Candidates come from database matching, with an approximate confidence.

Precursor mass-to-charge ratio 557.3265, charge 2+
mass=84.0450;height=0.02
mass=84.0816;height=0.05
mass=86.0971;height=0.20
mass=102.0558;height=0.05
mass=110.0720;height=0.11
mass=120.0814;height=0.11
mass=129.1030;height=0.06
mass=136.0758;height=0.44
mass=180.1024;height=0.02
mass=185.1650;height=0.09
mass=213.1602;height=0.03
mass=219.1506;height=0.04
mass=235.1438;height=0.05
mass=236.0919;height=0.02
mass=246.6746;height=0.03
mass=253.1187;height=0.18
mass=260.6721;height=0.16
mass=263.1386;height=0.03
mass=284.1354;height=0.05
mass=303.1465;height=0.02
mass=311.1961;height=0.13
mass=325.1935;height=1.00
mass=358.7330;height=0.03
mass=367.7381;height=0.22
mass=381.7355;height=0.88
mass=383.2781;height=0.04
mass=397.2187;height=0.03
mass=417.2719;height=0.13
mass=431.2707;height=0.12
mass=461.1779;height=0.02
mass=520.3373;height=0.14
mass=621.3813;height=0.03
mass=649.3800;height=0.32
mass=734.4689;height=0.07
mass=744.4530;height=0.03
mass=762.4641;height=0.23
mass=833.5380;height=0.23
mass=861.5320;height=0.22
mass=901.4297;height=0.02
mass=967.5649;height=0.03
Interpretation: RLLHELVYA
Confidence: secure
Molecular formula: C52H84N14O13
Calculated monoisotopic mass: 1112.6342 Da
Explained intensity: 82%
Backbone bonds with an ion: 5 of 8
Source protein: Trafficking protein particle complex subunit 9 (TRAPPC9, Q96Q05)
Stretches of unproven order: R1-L3, Y8-A9
What each peak is: imm E-H2O = 84.0450; imm L/I = 86.0971; imm E = 102.0558; imm H = 110.0720; imm Y = 136.0758; internal LV-CO = 185.1650; internal LV = 213.1602; internal VY-CO = 235.1438; y2 = 253.1187; b4^2+ = 260.6721; internal VY = 263.1386; b5^2+ = 325.1935; b6^2+ = 381.7355; b3 = 383.2781; b7^2+ = 431.2707; b4 = 520.3373; a5 = 621.3813; b5 = 649.3800; a6 = 734.4689; b6-H2O = 744.4530; b6 = 762.4641; a7 = 833.5380; b7 = 861.5320

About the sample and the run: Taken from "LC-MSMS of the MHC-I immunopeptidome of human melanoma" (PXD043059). The sample analysed here came from Homo sapiens. Sample conditions: extract: MHC class I immunoprecipitated peptides. The peptides were analyzed without enzymatic digestion. The spectra were recorded on orbitrap.